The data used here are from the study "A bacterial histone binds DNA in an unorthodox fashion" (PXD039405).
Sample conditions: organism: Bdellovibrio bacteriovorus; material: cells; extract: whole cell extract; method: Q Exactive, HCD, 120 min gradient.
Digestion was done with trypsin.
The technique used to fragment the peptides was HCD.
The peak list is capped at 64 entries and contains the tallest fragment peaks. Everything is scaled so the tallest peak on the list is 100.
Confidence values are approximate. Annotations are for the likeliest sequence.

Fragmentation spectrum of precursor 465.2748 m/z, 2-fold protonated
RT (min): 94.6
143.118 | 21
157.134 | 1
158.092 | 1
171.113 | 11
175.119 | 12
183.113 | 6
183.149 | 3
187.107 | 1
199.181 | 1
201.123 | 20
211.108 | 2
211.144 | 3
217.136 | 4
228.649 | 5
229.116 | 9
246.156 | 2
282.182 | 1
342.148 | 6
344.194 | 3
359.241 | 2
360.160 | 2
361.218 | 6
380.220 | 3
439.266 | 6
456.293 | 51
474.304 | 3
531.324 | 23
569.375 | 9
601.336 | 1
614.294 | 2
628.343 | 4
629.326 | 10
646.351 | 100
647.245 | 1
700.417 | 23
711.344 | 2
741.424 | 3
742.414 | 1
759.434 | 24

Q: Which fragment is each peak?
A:
y1 +R	175.12
y3 +SV	361.22
y4 +I	474.30
y5 +G	531.32
y6 +D	646.35
y7 +I	759.43
y7^2+	380.22
b2 +GL	171.11
y1-17	158.09
y3-17	344.19
y4-18	456.29
y4-18^2+	228.65
y6-18	628.34
y6-17	629.33
y7-18	741.42
y7-17	742.41
a2	143.12
int. IS-18	183.11
int. SV	187.11
int. IS	201.12
int. ID	229.12

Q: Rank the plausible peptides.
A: GLIDGISVR
Assignment confidence: 99%
Not ruled out: -